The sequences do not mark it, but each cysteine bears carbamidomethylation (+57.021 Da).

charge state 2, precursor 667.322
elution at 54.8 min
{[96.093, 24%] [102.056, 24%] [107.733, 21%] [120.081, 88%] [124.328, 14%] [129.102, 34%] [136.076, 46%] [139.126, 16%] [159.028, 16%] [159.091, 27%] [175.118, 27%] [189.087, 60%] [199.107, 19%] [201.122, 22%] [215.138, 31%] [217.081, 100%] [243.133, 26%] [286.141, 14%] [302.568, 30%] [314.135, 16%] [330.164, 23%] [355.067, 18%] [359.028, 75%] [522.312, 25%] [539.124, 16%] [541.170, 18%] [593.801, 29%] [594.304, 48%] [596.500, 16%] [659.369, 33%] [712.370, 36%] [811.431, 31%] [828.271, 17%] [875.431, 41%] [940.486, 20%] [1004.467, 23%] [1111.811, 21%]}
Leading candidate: SELEYYAM(+15.99)LAK
Conf.: fairly confident, 90%
Competing matches: -
Modifications: oxidation on M8
Chemical formula: C60H92N12O20S
Share of listed intensity explained: 38%
Backbone bonds with an ion: 4 of 10
Source protein: Ribosomal protein eL8/eL30/eS12/Gadd45 domain-containing protein (ASPBRDRAFT_186548, A0A1L9U6N6)
Location: 56-66
Species: Aspergillus brasiliensis
Measured neutral mass: 1332.629 Da
Order not fixed by the main ion series: S1-E2, Y6-K11
Annotation: 712.370 -> y(6); 875.431 -> y(7); 1004.467 -> y(8); 217.081 -> b(2); 330.164 -> b(3); 129.102 -> y(1)-18; 201.122 -> y(2)-17; 811.431 -> y(7)-64; 189.087 -> a(2); 102.056 -> immonium E; 136.076 -> immonium Y

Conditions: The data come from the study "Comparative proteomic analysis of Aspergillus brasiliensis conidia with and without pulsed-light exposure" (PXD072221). The sample analysed here came from Aspergillus brasiliensis CBS 101740. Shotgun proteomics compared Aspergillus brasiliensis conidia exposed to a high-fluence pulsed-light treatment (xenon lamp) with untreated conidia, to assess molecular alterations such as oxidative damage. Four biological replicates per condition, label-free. Experimental condition: strain: CBS 101740; material: conidia; treatment: pulsed light; dose: 1.24 J/cm2. Digest: trypsin. Note that the instrument was Q Exactive HF.